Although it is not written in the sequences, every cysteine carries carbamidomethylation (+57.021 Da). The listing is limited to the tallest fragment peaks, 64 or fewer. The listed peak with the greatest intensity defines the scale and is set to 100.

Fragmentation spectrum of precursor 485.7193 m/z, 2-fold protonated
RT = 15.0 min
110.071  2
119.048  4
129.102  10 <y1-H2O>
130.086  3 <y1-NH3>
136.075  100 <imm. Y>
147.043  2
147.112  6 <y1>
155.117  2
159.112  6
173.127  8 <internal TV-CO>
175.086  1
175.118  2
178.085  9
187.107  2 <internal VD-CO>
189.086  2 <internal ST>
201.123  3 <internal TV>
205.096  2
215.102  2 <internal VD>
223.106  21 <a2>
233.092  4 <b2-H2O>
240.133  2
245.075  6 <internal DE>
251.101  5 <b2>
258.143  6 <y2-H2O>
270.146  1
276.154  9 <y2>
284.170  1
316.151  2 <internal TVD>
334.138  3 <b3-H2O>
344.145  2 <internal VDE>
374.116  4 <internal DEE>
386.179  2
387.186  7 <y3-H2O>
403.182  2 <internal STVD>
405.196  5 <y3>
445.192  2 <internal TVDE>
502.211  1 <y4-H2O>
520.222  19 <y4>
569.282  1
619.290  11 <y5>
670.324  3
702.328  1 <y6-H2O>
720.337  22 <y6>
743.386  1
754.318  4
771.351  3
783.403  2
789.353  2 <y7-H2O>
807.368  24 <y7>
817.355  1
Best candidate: YSTVDEEK
ID confidence: very high
Runners-up: -
Modifications: none; Elemental formula: C41H63N9O18; Precursor mass error: -5.2 ppm; Explained intensity: 85%; Bonds covered: 7 of 7; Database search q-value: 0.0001

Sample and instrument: Digest: trypsin. Spectra from Orbitrap Exploris 480, fragmentation method HCD.